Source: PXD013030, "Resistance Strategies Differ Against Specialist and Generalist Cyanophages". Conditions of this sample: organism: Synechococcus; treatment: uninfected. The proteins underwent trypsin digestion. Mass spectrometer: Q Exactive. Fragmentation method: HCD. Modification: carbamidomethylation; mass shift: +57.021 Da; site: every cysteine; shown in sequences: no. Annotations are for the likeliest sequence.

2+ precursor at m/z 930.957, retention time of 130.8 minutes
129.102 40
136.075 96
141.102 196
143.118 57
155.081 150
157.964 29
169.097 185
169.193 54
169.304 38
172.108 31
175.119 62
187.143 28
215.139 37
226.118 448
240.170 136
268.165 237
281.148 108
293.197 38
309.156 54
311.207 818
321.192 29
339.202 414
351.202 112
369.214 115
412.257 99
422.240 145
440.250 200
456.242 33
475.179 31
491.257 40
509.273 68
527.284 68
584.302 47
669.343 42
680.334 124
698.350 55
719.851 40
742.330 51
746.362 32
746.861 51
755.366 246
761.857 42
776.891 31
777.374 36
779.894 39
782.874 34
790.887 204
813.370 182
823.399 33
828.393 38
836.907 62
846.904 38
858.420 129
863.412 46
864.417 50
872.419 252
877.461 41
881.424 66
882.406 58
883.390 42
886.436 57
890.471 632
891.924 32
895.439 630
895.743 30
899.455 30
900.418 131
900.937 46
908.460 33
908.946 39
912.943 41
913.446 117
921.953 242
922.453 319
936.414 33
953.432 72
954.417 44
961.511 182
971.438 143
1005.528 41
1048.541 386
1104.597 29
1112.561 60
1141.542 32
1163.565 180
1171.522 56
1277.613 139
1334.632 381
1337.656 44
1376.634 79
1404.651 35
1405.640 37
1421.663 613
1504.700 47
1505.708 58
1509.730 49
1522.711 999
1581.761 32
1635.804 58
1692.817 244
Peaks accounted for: 1522.711 -> y15; 311.207 -> a4; 890.471 -> y8; 895.439 -> y18++; 1421.663 -> y14; 226.118 -> b3; 339.202 -> b4; 1048.541 -> y10; 1334.632 -> y13; 922.453 -> precursor-NH3++; 872.419 -> b18++; 755.366 -> b16++; 1692.817 -> y17; 921.953 -> precursor-H2O++; 268.165 -> internal PGI; 790.887 -> b17++; 440.250 -> b5; 141.102 -> a2; 169.097 -> b2; 961.511 -> y9; 813.370 -> b9; 1163.565 -> y11; 155.081 -> internal PG; 422.240 -> b5-H2O; 971.438 -> b11; 1277.613 -> y12; 680.334 -> y6; 369.214 -> internal PGIT; 281.148 -> y2; 412.257 -> a5; 136.075 -> imm(Y); 953.432 -> b11-H2O; 527.284 -> b6; 509.273 -> b6-H2O; 1635.804 -> y16; 1505.708 -> y15-H2O 13C; 886.436 -> y18-H2O++; 698.350 -> b8; 746.861 -> b16-NH3++; 1509.730 -> b16; 1504.700 -> y15-H2O; 584.302 -> b7; 863.412 -> b18-H2O++; 954.417 -> b11-NH3; 761.857 -> y15++; 669.343 -> b14++; 846.904 -> y17++; 215.139 -> internal IT; 1404.651 -> y14-NH3; 456.242 -> internal PGITS; 746.362 -> b16-H2O++; 321.192 -> b4-H2O; 187.143 -> internal IT-CO
Best hit: APGITSGNDSAPLRGDAYV
P(correct): 99%
Elemental formula: C79H125N23O29; Monoisotopic mass: 1859.9014 Da; Measured neutral mass: 1859.899 Da; Residues whose order the peaks leave open: P12-L13, G15-D16